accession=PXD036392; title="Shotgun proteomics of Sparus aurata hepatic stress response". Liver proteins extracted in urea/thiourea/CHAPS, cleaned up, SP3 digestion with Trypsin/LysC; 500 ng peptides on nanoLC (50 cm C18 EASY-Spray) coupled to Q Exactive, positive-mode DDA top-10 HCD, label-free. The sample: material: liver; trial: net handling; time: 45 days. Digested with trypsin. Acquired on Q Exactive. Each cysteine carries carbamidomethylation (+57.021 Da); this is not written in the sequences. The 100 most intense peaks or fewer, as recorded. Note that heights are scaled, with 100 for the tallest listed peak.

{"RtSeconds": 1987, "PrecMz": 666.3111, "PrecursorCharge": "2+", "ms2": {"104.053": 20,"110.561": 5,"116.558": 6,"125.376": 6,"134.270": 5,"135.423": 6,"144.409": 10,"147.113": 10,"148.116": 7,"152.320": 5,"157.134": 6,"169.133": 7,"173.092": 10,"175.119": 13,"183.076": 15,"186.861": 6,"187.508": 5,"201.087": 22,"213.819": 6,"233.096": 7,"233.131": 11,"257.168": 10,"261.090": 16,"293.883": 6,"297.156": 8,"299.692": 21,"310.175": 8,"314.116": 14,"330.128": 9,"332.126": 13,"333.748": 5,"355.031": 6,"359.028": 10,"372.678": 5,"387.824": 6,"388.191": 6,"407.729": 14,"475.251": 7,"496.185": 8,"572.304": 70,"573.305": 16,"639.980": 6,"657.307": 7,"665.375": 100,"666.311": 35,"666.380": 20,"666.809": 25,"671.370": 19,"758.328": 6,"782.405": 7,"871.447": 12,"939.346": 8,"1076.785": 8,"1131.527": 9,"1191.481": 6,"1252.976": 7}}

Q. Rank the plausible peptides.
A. EAMEAEVPAQEK
Probability correct: 0.99
Not ruled out: n/a

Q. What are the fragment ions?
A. imm. M (104.053), y1+ (147.113), a2+ (173.092), b2-H2O+ (183.076), b2+ (201.087), internal ME-CO (233.096), internal ME (261.090), internal PAQ (297.156), b3-H2O+ (314.116), internal EAE (330.128), b3+ (332.126), y4+ (475.251), y5+ (572.304), y5+ M+1 (573.305), precursor-H2O++ (657.307), precursor++ (666.311), precursor++ M+1 (666.809), y6+ (671.370), y7-H2O+ (782.405), y8+ (871.447), y10+ (1131.527)